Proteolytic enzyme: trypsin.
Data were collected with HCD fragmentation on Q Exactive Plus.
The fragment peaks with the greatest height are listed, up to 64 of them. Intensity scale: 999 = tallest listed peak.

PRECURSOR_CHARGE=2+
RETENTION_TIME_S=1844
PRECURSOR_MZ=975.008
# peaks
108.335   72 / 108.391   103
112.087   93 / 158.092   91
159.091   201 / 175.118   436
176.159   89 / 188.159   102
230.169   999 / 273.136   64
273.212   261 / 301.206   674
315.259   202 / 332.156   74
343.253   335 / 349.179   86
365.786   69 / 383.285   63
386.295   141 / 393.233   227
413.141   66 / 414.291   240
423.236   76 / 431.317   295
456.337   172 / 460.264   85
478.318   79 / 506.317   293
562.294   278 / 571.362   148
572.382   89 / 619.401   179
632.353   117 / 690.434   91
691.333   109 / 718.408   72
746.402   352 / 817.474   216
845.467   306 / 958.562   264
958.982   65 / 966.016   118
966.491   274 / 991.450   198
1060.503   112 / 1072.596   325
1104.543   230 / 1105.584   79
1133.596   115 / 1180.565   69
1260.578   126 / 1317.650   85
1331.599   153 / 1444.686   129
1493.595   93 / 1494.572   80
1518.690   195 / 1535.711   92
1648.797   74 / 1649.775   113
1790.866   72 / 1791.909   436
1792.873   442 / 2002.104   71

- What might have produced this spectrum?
  [+229.1629]-AIW[+31.9898]NVINWENVSSR
Match confidence: 0.90

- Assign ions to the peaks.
  230.169 (cleaved tag); 301.206 (b1); 175.118 (y1); 746.402 (b4); 1072.596 (b7); 845.467 (b5); 562.294 (y5); 966.491 (precursor-NH3++); 958.562 (b6); 273.212 (a1); 414.291 (b2); 1104.543 (y9); 817.474 (a5); 159.091 (imm W); 991.450 (y8); 1518.690 (y12-NH3); 386.295 (a2); 632.353 (b3); 691.333 (y6); 112.087 (imm R-NH3); 1535.711 (y12); 158.092 (y1-NH3); 349.179 (y3); 1317.650 (y11); 332.156 (y3-NH3); 1648.797 (y13); 718.408 (a4)

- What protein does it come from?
  Superoxide dismutase (SOD2, A0A8V0XLB9), residues 204 to 217.

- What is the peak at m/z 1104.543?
  What appears at m/z 1104.543 is y9, namely the last 9 residues (INWENVSSR), charge 1+.

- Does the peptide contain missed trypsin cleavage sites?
  None.